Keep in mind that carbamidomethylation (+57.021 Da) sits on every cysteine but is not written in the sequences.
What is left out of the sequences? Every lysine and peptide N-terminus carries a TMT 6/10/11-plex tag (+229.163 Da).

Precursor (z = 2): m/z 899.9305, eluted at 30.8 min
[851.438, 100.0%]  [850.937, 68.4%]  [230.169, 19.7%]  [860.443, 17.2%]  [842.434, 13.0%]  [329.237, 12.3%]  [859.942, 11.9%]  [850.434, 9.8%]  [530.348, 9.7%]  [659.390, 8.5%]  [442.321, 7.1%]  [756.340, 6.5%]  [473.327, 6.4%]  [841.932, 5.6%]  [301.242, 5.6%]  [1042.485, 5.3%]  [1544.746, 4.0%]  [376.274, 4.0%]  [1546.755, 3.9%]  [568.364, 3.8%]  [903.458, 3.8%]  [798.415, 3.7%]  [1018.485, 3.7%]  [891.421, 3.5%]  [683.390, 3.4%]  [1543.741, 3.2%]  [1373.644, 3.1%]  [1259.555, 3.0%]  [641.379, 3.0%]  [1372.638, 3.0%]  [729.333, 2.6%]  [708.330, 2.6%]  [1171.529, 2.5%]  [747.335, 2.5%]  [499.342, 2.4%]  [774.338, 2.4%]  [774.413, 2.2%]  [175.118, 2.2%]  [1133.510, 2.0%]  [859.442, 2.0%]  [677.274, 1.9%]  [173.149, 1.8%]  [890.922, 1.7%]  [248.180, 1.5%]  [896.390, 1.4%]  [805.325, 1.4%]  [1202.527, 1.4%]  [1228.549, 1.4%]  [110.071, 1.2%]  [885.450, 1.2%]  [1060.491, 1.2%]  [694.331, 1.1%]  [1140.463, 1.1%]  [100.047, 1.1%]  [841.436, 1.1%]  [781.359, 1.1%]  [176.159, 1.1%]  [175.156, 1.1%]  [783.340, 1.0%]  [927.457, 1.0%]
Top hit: VLGS[+79.9663]DDEDEGPK
Match confidence: confident
Elemental formula: C67[13C]8H122N15[15N]2O31P | Matched intensity: 74% | Bonds covered: 11 of 11 | Protein: Protein IWS1 homolog isoform X1 (iws1, A0A8M1RRH3) | Organism: Danio rerio | Order not fixed by the main ion series: none
Annotation:
376.274 y1
473.327 y2
530.348 y3
659.390 y4
774.413 y5
903.458 y6
1018.485 y7
1133.510 y8
329.237 b1
442.321 b2
499.342 b3
781.359 b5
896.390 b6
1140.463 b8
641.379 y4-H2O
885.450 y6-H2O
1202.527 y9-H3PO4
1259.555 y10-H3PO4
1372.638 y11-H3PO4
568.364 b4-H3PO4
683.390 b5-H3PO4
798.415 b6-H3PO4
927.457 b7-H3PO4
1042.485 b8-H3PO4
1171.529 b9-H3PO4
1228.549 b10-H3PO4
301.242 a1
850.937 parent-H3PO4^2+
890.922 parent-H2O^2+
230.169 cleaved tag
851.438 parent-H3PO4^2+ isotope
891.421 parent-H2O^2+ isotope
1373.644 y11-H3PO4 isotope

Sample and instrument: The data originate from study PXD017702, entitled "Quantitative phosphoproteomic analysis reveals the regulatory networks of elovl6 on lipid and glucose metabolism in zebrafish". Organism(s): Danio rerio. Conditions of this sample: material: liver; extract: IMAC phosphopeptide enrichment; tmt mix: wild type and elovl6 knockout livers. Enzymatic digestion was performed using trypsin. Run on Q Exactive Plus, fragmented with HCD.